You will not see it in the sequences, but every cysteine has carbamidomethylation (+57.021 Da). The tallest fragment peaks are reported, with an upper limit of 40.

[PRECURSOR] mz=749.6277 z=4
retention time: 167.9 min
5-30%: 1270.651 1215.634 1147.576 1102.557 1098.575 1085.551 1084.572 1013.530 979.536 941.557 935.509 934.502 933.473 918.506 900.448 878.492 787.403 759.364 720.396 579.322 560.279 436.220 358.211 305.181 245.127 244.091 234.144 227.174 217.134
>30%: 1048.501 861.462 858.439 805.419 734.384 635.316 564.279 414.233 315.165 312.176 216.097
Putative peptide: VSMELGGLAPFIVFDSANVDQAVAGAMASK, 99%
PTMs: none
Elemental formula: C132H211N33O42S2
Precursor mass error: -0.5 ppm
Bonds covered: 15 of 29
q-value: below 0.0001
From protein: Succinate-semialdehyde dehydrogenase, mitochondrial (Aldh5a1, Q8BWF0)
Protein's organism: Mus musculus
Peak annotations: 234.14: y2+ +SK, 305.18: y3+ +A, 436.22: y4+ +M, 564.28: y6+ +GA, 635.32: y7+ +A, 734.38: y8+ +V, 805.42: y9+ +A, 933.47: y10+ +Q, 1048.50: y11+ +D, 1147.58: y12+ +V, 560.28: b5+, 787.40: b8+ +GGL, 858.44: b9+ +A, 1102.56: b11+ +PF, 1215.63: b12+ +I, 245.13: y5-H2O++, 216.10: internal-DQ-CO, 244.09: internal-DQ, 358.21: internal-PFI

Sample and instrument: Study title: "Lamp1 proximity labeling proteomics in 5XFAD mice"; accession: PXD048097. The sample was prepared from Mus musculus. The sample: treatment: proximity labeling with Lamp1 bait. Cleavage enzyme: trypsin. Instrument used: Q Exactive. Fragmentation used: HCD.